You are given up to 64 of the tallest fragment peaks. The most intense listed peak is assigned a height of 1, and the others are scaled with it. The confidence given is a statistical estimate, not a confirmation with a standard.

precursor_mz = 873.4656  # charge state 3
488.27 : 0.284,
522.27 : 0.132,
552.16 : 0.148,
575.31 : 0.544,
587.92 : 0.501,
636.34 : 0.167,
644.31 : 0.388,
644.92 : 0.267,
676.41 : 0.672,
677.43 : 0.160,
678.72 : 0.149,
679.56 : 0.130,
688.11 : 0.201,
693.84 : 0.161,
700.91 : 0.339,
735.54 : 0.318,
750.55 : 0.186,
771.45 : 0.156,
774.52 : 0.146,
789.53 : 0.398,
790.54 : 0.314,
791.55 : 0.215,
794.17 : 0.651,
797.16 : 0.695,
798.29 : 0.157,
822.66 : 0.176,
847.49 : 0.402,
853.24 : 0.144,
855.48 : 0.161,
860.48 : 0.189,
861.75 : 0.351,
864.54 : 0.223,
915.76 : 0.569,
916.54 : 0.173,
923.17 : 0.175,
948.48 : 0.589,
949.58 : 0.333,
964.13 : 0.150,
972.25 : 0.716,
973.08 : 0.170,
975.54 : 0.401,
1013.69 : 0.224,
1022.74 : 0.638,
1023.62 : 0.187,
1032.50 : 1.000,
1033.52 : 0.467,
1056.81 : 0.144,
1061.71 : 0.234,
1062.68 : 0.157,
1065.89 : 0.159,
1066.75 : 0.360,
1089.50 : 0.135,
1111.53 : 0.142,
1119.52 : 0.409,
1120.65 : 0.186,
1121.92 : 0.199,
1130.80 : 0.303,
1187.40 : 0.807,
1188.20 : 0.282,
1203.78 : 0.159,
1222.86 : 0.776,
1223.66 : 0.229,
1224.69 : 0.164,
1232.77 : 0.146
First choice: LVPPHGSDTINALALSGDALTSELAR
Certainty: high
Lower-ranked matches: none found
Theoretical neutral mass: 2617.3711 Da
Explained intensity: 52%
Observed mass: 2617.375 Da
Order not fixed by the main ion series: L1-V2, P3-A14
Peaks accounted for:
m/z 488.27: y4
m/z 575.31: y5
m/z 676.41: y6
m/z 677.43: y6 M+1
m/z 693.84: b14 2+
m/z 750.55: b15 2+
m/z 771.45: y7-H2O
m/z 789.53: y7
m/z 794.17: b16 2+
m/z 822.66: b17 2+
m/z 860.48: y8
m/z 915.76: b19 2+
m/z 972.25: b20 2+
m/z 975.54: y9
m/z 1013.69: b21-H2O 2+
m/z 1022.74: b21 2+
m/z 1032.50: y10
m/z 1033.52: y10 M+1
m/z 1119.52: y11
m/z 1120.65: y11 M+1
m/z 1130.80: b23 2+
m/z 1187.40: b24 2+
m/z 1203.78: y24 2+
m/z 1222.86: b25 2+
m/z 1232.77: y12

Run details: Organisms in this study: Bathymodiolus thermophilus and Bathymodiolus azoricus. Recorded for this sample: material: gill tissue. Digestion was done with trypsin. Low-resolution MS/MS; allow 0.5 m/z on fragment masses.